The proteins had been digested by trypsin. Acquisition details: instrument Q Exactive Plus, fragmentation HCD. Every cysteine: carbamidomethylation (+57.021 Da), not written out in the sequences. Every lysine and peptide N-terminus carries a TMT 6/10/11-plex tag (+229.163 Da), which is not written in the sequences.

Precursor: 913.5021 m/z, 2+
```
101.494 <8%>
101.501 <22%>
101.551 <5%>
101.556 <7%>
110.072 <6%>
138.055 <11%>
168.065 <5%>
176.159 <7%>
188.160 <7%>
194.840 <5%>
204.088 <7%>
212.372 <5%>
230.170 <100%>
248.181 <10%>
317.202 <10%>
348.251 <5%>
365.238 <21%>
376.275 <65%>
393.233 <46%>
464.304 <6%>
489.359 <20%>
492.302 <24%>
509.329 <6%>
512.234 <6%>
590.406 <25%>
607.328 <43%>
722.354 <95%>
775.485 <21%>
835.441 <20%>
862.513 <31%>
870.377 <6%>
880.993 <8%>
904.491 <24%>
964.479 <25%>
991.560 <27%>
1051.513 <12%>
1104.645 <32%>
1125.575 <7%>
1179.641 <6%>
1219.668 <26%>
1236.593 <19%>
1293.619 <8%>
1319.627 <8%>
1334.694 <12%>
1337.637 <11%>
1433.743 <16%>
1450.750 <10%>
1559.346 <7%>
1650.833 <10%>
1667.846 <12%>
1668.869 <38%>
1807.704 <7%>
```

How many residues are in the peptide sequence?
Number of residues: 12.

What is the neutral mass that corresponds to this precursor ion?
Neutral mass: 1824.990 Da; formula: (m/z − 1.00728) × 2.

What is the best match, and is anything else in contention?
{"YVDDIESGQTLK": 0.99}

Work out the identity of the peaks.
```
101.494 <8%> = ?
101.501 <22%> = ?
101.551 <5%> = ?
101.556 <7%> = ?
110.072 <6%> = ?
138.055 <11%> = ?
168.065 <5%> = ?
176.159 <7%> = ?
188.160 <7%> = ?
194.840 <5%> = ?
204.088 <7%> = ?
212.372 <5%> = ?
230.170 <100%> = tag ion
248.181 <10%> = ?
317.202 <10%> = ?
348.251 <5%> = ?
365.238 <21%> = a1
376.275 <65%> = y1
393.233 <46%> = b1
464.304 <6%> = a2
489.359 <20%> = y2
492.302 <24%> = b2
509.329 <6%> = ?
512.234 <6%> = ?
590.406 <25%> = y3
607.328 <43%> = b3
722.354 <95%> = b4
775.485 <21%> = y5
835.441 <20%> = b5
862.513 <31%> = y6
870.377 <6%> = ?
880.993 <8%> = ?
904.491 <24%> = parent-H2O++
964.479 <25%> = b6
991.560 <27%> = y7
1051.513 <12%> = b7
1104.645 <32%> = y8
1125.575 <7%> = ?
1179.641 <6%> = ?
1219.668 <26%> = y9
1236.593 <19%> = b9
1293.619 <8%> = ?
1319.627 <8%> = b10-H2O
1334.694 <12%> = y10
1337.637 <11%> = b10
1433.743 <16%> = ?
1450.750 <10%> = ?
1559.346 <7%> = ?
1650.833 <10%> = ?
1667.846 <12%> = ?
1668.869 <38%> = ?
1807.704 <7%> = ?
```